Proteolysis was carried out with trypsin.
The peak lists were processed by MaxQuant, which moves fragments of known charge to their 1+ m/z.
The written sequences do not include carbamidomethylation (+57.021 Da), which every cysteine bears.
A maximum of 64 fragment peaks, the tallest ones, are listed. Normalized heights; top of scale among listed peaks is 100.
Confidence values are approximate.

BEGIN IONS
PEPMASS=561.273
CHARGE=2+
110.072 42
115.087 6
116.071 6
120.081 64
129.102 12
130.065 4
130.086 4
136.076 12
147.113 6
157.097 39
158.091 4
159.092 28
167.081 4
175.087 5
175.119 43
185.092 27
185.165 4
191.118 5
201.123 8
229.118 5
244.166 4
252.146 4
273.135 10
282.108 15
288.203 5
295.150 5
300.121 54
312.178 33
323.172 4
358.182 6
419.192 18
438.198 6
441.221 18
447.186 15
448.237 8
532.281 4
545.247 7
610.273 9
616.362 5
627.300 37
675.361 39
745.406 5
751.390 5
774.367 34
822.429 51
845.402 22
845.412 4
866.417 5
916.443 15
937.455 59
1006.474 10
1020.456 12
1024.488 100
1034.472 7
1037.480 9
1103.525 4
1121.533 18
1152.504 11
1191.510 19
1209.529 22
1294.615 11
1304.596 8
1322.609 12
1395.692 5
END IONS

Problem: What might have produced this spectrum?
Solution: {"PSDFINCIR": 0.99}

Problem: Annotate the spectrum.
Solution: imm F = 120.081; a2 = 157.097; y1-NH3 = 158.091; b2-H2O = 167.081; y1 = 175.119; b2 = 185.092; b3-H2O = 282.108; y2 = 288.203; b3 = 300.121; a4 = 419.192; b4 = 447.186; y3 = 448.237; y4-NH3 = 545.247; y5 = 675.361; y6 = 822.429; y7 = 937.455; y8-H2O = 1006.474; y8 = 1024.488; p = 1121.533

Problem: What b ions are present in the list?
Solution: b2, b3 and b4.